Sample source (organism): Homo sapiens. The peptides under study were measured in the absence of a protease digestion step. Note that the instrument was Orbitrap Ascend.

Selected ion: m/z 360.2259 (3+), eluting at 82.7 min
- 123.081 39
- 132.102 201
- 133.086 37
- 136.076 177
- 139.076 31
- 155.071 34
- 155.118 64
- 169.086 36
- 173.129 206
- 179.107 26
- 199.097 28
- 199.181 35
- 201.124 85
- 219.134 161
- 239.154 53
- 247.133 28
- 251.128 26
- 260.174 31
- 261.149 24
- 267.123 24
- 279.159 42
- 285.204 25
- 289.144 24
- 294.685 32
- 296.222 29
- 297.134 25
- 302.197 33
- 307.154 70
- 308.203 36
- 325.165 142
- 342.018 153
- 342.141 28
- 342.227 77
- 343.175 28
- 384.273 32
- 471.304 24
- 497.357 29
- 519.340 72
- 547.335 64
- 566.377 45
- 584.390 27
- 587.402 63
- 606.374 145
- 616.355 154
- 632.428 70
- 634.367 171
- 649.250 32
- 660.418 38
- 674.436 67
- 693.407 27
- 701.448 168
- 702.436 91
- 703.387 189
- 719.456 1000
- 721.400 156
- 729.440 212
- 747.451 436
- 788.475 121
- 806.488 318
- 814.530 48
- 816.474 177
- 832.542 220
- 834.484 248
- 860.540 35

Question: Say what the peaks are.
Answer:
132.102  y1 +L
219.134  y2 +S
285.204  b2 +RK
384.273  b3 +V
547.335  b4 +Y
634.367  b5 +S
747.451  b6 +I
860.540  b7 +L
201.124  y2-H2O
616.355  b5-H2O
729.440  b6-H2O
519.340  a4
606.374  a5
719.456  a6
832.542  a7
136.076  Y immonium

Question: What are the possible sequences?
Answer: RKVYSILSL 0.99

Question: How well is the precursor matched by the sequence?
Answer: Taking 360.2255 as the calculated m/z, the error equals +1.1 ppm.

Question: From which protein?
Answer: Protein lifeguard 4 (TMBIM4, Q9HC24), residues 36 to 44.